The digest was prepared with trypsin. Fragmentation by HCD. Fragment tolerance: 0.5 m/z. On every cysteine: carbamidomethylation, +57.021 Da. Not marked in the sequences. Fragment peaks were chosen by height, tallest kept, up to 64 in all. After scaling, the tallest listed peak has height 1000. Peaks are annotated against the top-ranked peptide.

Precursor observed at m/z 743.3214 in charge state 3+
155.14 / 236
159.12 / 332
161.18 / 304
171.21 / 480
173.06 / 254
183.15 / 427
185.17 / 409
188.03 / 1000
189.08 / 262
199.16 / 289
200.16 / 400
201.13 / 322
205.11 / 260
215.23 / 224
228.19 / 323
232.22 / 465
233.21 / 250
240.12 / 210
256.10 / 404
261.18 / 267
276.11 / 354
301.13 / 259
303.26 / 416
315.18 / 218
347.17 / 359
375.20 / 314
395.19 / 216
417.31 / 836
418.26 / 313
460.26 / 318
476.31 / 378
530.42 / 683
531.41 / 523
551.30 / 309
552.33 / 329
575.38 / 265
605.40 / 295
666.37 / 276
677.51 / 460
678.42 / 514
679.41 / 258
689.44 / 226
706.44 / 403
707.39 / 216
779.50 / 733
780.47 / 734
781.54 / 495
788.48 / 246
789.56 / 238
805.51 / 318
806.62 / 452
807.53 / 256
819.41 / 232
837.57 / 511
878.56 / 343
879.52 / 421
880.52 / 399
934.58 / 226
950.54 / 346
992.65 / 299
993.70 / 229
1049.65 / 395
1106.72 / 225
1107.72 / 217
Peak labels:
ion	m/z
y2	261.18
b2	276.11
y5²⁺	303.26
b3	347.17
y3	375.20
b4	460.26
y4	476.31
y5	605.40
y6-NH3	689.44
y6	706.44
y6 isotope	707.39
b7 or y7-H2O	819.41
y7	837.57
y8	950.54
y9	1049.65
Suggested sequence: DCALDEDTCVVIMTETNNK
Probability correct: 0.99
Modified residues: only the fixed ones | Calculated mass: 2226.9443 Da | Precursor mass error: -0.9 ppm | Matched intensity: 22% | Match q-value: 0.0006 | Measured neutral mass: 2226.942 Da